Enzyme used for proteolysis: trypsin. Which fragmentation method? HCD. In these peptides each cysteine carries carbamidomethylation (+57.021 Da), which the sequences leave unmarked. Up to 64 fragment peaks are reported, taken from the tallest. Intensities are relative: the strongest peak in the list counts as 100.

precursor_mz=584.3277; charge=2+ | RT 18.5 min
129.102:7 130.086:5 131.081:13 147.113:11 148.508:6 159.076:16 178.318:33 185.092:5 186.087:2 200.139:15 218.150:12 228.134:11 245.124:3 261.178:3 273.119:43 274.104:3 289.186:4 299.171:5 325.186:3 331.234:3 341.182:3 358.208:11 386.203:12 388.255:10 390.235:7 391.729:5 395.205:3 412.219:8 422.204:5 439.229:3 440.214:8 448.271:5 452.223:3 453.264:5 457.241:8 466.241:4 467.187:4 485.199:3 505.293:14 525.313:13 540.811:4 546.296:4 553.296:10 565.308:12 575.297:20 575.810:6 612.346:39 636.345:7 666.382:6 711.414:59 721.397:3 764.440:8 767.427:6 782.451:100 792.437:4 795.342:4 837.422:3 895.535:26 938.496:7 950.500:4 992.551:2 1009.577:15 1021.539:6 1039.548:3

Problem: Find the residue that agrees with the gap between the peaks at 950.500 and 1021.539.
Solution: They sit 71.039 apart, and that matches alanine (A) (residue mass 71.037).

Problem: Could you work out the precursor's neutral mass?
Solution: (m/z − 1.00728) × 2 = 1166.641 Da.

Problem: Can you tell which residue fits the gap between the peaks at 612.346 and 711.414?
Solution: It works out to 99.068, which fits valine (V) (residue mass 99.068).

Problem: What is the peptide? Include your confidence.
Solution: SANLAVSHGLAK
Match confidence: 99%

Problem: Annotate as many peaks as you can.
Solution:
  147.113 y1
  218.150 y2
  331.234 y3
  388.255 y4
  525.313 y5
  612.346 y6
  711.414 y7
  782.451 y8
  391.729 y8++
  895.535 y9
  448.271 y9++
  1009.577 y10
  505.293 y10++
  540.811 y11++
  159.076 b2
  273.119 b3
  386.203 b4
  457.241 b5
  837.422 b9
  950.500 b10
  1021.539 b11
  129.102 y1-H2O
  130.086 y1-NH3
  200.139 y2-H2O
  764.440 y8-H2O
  992.551 y10-NH3
  439.229 b5-H2O
  440.214 b5-NH3
  131.081 a2
  245.124 a3
  358.208 a4
  575.810 precursor-NH3++
  186.087 int. AN
  228.134 int. NL
  299.171 int. ANL
  395.205 int. AVSH